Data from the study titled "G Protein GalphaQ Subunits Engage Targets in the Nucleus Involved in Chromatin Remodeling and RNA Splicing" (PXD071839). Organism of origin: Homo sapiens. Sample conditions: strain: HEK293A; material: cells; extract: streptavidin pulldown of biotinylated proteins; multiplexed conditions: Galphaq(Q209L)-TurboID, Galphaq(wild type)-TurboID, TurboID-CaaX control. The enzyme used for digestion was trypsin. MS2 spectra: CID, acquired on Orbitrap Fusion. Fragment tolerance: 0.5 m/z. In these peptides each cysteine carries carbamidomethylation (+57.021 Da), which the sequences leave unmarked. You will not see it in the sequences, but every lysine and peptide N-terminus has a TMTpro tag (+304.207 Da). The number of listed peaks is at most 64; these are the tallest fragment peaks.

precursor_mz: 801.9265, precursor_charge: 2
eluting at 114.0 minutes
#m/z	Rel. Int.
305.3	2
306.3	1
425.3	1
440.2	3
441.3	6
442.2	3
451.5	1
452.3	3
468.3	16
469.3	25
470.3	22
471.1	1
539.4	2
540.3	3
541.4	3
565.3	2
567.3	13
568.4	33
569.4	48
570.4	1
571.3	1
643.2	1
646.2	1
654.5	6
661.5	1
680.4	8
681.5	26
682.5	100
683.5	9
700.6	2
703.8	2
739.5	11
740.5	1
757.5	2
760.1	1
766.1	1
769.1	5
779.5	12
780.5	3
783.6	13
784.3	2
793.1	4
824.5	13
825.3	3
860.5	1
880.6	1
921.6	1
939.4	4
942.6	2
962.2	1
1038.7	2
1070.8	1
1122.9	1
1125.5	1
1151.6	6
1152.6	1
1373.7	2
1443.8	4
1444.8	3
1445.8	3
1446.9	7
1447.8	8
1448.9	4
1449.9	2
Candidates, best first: {"FIVDYQTQER": "probable, 90%"}
Calculated mass: 1601.8374 Da
Precursor mass error: +0.6 ppm
From protein: TBC1 domain family member 31 (TBC1D31, Q96DN5)
Protein positions: 683-692
Species: Homo sapiens
Residues the ladder does not order: Y5-R10
Identified fragments: y6+ = 824.5; y7+ = 939.4; y8+ = 1038.7; y9+ = 1151.6; b1+ = 452.3; b2+ = 565.3; b4+ = 779.5; y9-H2O++ = 567.3; p-H2O++ = 793.1; b4+ iso1 = 780.5; y6+ iso1 = 825.3; y9+ iso1 = 1152.6